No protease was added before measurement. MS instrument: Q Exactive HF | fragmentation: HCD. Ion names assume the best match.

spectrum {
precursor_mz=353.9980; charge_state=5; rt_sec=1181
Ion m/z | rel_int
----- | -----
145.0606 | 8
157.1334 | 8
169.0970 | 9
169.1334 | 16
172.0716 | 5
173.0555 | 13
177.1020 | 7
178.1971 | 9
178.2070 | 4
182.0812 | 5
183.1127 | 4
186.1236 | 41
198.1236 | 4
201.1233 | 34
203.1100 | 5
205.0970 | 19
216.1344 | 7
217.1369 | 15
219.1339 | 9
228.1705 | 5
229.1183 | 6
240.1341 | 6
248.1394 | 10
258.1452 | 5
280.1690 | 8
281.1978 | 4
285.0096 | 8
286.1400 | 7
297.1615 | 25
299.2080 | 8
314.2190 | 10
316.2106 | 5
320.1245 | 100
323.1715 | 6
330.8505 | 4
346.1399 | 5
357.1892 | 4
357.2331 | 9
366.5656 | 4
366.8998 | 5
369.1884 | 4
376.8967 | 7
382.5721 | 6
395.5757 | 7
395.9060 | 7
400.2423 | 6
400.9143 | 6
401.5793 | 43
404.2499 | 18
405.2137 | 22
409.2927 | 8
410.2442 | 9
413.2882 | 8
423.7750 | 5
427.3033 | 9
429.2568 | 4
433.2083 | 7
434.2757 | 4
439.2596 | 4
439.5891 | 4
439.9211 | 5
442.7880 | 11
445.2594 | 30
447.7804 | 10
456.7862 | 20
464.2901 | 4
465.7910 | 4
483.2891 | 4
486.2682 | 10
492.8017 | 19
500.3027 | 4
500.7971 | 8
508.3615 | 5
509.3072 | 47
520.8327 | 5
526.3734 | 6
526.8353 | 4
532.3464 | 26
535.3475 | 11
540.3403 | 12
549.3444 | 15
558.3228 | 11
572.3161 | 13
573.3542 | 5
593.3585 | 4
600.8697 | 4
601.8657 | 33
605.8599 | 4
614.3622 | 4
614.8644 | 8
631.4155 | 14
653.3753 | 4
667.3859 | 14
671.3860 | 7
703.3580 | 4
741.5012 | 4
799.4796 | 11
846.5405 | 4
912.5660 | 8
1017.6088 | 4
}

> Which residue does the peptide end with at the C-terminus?
Serine [S].

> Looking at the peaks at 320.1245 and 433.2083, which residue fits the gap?
The distance between the peaks is 113.0838, which fits the residue mass of leucine or isoleucine (L/I), 113.0841.

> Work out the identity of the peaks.
219.1339: y_2 +IS, 404.2499: y_4 +GK, 532.3464: y_5 +K, 631.4155: y_6 +V, 316.2106: y_6(2+), 846.5405: y_8 +SK, 423.7750: y_8(2+), 1017.6088: y_10 +GN, 509.3072: y_10(2+), 573.3542: y_11(2+) +K, 382.5721: y_11(3+), 601.8657: y_12(2+) +G, 401.5793: y_12(3+), 667.3859: y_13(2+) +M, 445.2594: y_13(3+), 205.0970: b_2 +FG, 320.1245: b_3 +D, 433.2083: b_4 +L, 201.1233: y_2-18, 741.5012: y_7-18, 500.3027: y_10-18(2+), 500.7971: y_10-17(2+), 177.1020: a_2, 405.2137: a_4, 145.0606: GD-28 internal, 172.0716: GN internal, 173.0555: GD internal, 186.1236: GK internal, 198.1236: SK-18 internal, 216.1344: SK internal, 228.1705: KV internal, 229.1183: DL internal, 286.1400: GDL internal, 299.2080: GKI internal, 314.2190: KGK internal, 357.1892: GKGN internal, 413.2882: KVKG internal, 427.3033: KGKI internal

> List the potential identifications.
FGDLMGKGNSKVKGKIS (confident)

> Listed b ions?
b2, b3 and b4.

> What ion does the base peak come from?
The peak at m/z 320.1245 is the ion b_3, which here means the first 3 residues (FGD), charge 1+.